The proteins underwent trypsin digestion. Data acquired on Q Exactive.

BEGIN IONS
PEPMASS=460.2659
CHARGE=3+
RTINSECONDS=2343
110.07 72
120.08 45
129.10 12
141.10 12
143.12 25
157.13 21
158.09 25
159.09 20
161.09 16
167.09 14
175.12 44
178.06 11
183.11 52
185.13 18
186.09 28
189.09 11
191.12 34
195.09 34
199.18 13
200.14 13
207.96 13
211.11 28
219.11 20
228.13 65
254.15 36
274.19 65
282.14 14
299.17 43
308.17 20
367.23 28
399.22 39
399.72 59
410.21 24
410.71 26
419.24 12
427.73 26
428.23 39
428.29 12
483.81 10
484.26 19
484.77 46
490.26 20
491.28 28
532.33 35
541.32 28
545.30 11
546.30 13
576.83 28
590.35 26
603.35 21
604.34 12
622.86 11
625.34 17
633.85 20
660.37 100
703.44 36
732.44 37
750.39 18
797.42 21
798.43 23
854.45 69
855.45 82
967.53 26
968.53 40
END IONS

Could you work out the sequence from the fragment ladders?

The neutral mass of the precursor (m/z 460.2659, 3+) is 1377.776 Da.

We read the y series from the C-terminus, starting from water plus a proton (19.018):
y1 175.12: +156.10 = R
y2 274.19: +99.07 = V
y4 490.26: +216.07 = a gap, perhaps D + T, or E + S
y5 603.35: +113.09 = L/I
y6 660.37: +57.02 = G
y7 797.42: +137.05 = H
y8 854.45: +57.03 = G
y9 967.53: +113.08 = L/I
How far from the last y ion to MH+? 411.25 = a stretch that the mass alone does not identify

Starting from a proton (1.007), the b series reads from the N-terminus:
b2 228.13: +227.12 = a gap, perhaps A + R, or L/I + N, or Q + V
b3 299.17: +71.04 = A

Given the precursor mass, the b ion at 299.17 and the y ion at 967.53 break bonds that are 113.09 apart: L/I

So far the sequence reads (227.12 Da)ALLGHGL(216.07 Da)VR, with masses in place of the unread parts. Read L as L or I.

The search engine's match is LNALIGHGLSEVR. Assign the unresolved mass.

LN accounts for the 227.12 gap (calc. 227.127).
SE accounts for the 216.07 gap (calc. 216.075).
Its calculated mass is 1377.773 Da, and the precursor gives 1377.776.

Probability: 0.99
Identified fragments: 175.12: y1 +R; 274.19: y2 +V; 490.26: y4 +SE; 603.35: y5 +L; 660.37: y6 +G; 797.42: y7 +H; 399.22: y7++; 854.45: y8 +G; 427.73: y8++; 967.53: y9 +I; 484.26: y9++; 228.13: b2 +LN; 299.17: b3 +A; 158.09: y1-NH3; 211.11: b2-NH3; 282.14: b3-NH3; 200.14: a2; 308.17: int. IGH; 110.07: imm. H